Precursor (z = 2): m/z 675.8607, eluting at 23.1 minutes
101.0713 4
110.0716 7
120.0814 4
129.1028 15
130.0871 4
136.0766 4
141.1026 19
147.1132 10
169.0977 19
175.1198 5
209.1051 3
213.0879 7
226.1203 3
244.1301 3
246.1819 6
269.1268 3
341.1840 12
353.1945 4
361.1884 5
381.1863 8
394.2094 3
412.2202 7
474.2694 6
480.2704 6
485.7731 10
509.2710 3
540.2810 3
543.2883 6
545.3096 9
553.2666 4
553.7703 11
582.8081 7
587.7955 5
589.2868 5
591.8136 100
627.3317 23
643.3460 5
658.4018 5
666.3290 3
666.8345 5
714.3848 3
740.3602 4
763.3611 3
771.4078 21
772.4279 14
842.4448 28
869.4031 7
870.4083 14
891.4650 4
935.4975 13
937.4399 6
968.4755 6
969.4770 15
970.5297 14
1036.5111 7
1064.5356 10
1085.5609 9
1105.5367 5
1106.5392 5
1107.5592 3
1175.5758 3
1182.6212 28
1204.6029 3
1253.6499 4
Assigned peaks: y_1+ (147.11), y_2+ (246.18), y_5+ (643.35), y_6+ (714.38), y_7+ (771.41), y_8+ (842.44), y_9+ (970.53), y_9++ (485.77), y_10+ (1085.56), y_10++ (543.29), y_11+ (1182.62), y_11++ (591.81), y_12+ (1253.65), y_12++ (627.33), b_2+ (169.10), b_5+ (509.27), b_11+ (1105.54), b_11++ (553.27), b_12+ (1204.60), y_1-H2O+ (129.10), y_1-NH3+ (130.09), y_11-H2O++ (582.81), a_2+ (141.10), internal PD (213.09), internal DK (244.13), internal PDK (341.18), internal APDK (412.22), internal PDKAGA (540.28), imm F (120.08), imm Y (136.08), b_11+ M+1 (1106.54)
Best hit: PAPDKAGAYSFVK
Certainty: 0.99
PTMs: none; Elemental formula: C63H95N15O18; Theoretical neutral mass: 1349.6980 Da; Precursor mass error: +6.6 ppm; Explained intensity: 65%; Bond coverage: 10 of 12; Measured neutral mass: 1349.707 Da; Specificity: one end was not made by the enzyme; Order taken from the database: Y9-F11

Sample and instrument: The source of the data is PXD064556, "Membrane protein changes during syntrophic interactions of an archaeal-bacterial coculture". Organisms in this study: Nitratidesulfovibrio vulgaris str. Hildenborough and Methanococcus maripaludis S2. Experimental condition: material: whole cells; medium: CCMA medium, anaerobic, 37 °C; time: stationary phase. Peptides were produced with trypsin as the protease. Peptides were fragmented with HCD and the spectra were recorded on Orbitrap Exploris 480.